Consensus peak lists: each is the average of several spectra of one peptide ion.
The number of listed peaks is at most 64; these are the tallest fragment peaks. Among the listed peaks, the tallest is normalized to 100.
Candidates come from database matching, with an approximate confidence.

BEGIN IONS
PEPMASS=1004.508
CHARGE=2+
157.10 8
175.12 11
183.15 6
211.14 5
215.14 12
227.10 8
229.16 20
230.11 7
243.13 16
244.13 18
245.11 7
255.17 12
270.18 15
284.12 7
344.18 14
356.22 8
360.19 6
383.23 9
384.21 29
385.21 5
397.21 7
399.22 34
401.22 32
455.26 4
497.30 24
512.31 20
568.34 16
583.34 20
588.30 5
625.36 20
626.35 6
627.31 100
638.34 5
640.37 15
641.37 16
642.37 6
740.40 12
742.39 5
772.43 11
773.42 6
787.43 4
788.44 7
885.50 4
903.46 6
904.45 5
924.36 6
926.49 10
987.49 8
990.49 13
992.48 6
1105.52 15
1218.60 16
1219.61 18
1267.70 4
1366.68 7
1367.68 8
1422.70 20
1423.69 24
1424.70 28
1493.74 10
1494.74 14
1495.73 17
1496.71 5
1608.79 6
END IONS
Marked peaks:
- y1+ +R, 175.12
- y3+ +PE, 401.22
- y5+ +PE, 627.31
- y6+ +I, 740.40
- y7+ +Y, 903.46
- y8+ +S, 990.49
- y10+ +LD, 1218.60
- y12+ +GF, 1422.70
- y13+ +A, 1493.74
- b8-H2O+, 885.50
- internal LEL, 356.22
- y7+ isotope, 904.45
- y10+ isotope, 1219.61
- y12+ isotope, 1423.69
- y12+ 2nd isotope, 1424.70
- y13+ isotope, 1494.74
- y13+ 2nd isotope, 1495.73
Ranked matches:
  [+45.9877]-ILELAGFLDSYIPEPER [99%]
Molecular formula: C92H142N20O28S | Intensity explained: 40% | Bonds covered: 9 of 16

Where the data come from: The specimen is from Escherichia coli. Fragmentation mode: HCD.